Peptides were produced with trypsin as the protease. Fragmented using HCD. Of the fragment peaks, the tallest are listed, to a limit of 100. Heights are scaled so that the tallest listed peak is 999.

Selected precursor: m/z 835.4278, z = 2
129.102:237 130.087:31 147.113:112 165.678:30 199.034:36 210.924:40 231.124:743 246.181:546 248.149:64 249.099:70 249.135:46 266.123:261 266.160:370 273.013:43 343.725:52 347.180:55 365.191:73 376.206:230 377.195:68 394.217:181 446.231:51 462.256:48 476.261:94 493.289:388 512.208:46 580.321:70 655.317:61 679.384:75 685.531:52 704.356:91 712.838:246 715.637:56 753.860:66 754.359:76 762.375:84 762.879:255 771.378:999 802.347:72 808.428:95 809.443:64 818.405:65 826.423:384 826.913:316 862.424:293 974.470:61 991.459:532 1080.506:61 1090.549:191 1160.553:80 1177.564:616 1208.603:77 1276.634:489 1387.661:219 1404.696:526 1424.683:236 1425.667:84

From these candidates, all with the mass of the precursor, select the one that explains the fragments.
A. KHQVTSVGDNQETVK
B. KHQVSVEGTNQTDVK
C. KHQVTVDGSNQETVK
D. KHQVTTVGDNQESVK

Candidate B.

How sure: very strong
Identified fragments:
771.378,y14(2+)
1177.564,y11
246.181,y2
991.459,y9
1404.696,y13
1276.634,y12
493.289,b4
826.423,prec-18(2+)
266.160,b2
826.913,prec-17(2+)
862.424,y8
266.123,internal-HQ
762.879,y14-17(2+)
712.838,b13(2+)
129.102,y1-18
1424.683,b13
376.206,b3-18
1387.661,y13-17
1090.549,y10
394.217,b3
147.113,y1
808.428,b7
476.261,b4-17
704.356,y6
762.375,b14(2+)
1160.553,y11-17
1208.603,b11
754.359,b14-17(2+) isotope
679.384,b6
365.191,internal-HQV
580.321,b5
377.195,b3-17
753.860,b14-17(2+)
248.149,b2-18
655.317,b12(2+)
462.256,y4
249.135,b2-17
130.087,y1-17